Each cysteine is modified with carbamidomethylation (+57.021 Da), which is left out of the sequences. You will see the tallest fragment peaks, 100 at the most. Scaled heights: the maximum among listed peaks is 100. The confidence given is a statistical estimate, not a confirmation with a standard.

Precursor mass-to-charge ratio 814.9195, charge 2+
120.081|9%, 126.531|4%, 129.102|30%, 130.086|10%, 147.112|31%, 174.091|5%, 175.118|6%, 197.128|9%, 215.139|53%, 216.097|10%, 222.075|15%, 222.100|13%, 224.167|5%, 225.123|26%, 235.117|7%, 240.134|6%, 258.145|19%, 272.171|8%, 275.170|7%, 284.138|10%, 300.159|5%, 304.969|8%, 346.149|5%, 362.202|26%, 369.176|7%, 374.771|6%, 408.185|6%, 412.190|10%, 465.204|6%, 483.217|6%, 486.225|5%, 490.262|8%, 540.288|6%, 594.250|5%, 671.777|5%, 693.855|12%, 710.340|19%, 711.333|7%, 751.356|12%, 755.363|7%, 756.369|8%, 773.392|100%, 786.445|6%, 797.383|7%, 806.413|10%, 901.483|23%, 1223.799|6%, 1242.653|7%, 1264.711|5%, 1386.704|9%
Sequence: ELGSGGNLKPWQSQK [almost certain]
Elemental formula: C71H113N21O23 | Monoisotopic mass: 1627.8318 Da | Matched intensity: 70% | Bond coverage: 8 of 14 | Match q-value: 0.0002 | Protein: Protein TANC2 (Tanc2, A2A690) | Position in protein: 204-218 | Taxon: Mus musculus
Peaks accounted for:
mz,ion
147.112,y1 +K
275.170,y2 +Q
362.202,y3 +S
490.262,y4 +Q
773.392,y6 +PW
901.483,y7 +K
1242.653,y11
1386.704,y13 +GS
693.855,y13++
129.102,y1-H2O
130.086,y1-NH3
258.145,y2-NH3
756.369,y6-NH3
225.123,b2-H2O
369.176,b4-H2O
483.217,b6-H2O
710.340,b8-H2O
711.333,b8-NH3
215.139,a2
806.413,parent-NH3++
216.097,internal-QS
284.138,internal-PW
540.288,internal-KPWQ

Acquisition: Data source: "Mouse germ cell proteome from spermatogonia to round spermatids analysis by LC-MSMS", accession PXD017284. Species of origin: Mus musculus. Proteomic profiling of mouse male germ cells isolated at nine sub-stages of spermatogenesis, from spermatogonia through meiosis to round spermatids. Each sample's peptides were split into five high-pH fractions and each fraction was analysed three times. Sample conditions: material: male germ cells; fraction: fraction 4. Digest: trypsin. Setup: Q Exactive HF, HCD.